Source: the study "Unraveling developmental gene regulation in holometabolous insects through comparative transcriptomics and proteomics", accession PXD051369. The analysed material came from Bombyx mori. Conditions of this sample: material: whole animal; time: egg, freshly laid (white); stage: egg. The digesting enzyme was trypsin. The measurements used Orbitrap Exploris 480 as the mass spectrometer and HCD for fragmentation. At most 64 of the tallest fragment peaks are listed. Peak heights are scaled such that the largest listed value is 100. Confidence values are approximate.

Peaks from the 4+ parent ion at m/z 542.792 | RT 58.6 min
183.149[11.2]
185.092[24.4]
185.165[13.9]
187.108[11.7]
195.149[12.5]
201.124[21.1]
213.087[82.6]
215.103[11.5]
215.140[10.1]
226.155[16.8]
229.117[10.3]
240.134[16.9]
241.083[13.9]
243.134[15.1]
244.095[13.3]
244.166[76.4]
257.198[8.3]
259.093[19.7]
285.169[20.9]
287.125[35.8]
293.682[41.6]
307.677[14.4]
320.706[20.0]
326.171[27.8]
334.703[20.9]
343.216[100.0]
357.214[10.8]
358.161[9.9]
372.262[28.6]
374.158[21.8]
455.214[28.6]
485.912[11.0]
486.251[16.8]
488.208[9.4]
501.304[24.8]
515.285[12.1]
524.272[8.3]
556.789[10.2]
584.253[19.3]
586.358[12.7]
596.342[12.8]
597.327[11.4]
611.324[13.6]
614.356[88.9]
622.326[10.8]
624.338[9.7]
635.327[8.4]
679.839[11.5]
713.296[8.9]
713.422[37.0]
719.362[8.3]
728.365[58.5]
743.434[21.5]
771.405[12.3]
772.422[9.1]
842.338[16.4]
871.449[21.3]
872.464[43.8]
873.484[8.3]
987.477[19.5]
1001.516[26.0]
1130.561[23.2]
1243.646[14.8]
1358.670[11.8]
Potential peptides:
1) KKEEVVPDLEEEELEKPK	high, 90%
Modifications: none | Chemical formula: C95H158N22O35 | Share of listed intensity explained: 60% | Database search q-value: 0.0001 | Measured neutral mass: 2167.139 Da | Order taken from the database: E13-L14, P17-K18
Fragment annotation:
internal PD-CO: 185.092
internal EV-CO: 201.124
internal PD: 213.087
internal LE-CO: 215.140
y2-H2O: 226.155
internal EV: 229.117
internal EE-H2O: 241.083
internal LE: 243.134
y2: 244.166
b2: 257.198
internal EE: 259.093
b5²⁺: 307.677
internal PDL: 326.171
b6²⁺: 357.214
internal EEV: 358.161
y3: 372.262
internal PDLE: 455.214
y12³⁺: 485.912
y12³⁺+i: 486.251
y4: 501.304
b4: 515.285
a5: 586.358
b5-H2O: 596.342
b5-NH3: 597.327
b5: 614.356
y10²⁺: 622.326
y11²⁺: 679.839
internal PDLEEE: 713.296
b6: 713.422
y12-H2O²⁺: 719.362
y12²⁺: 728.365
y6: 743.434
y8: 1001.516
y9: 1130.561
y10: 1243.646
y11: 1358.670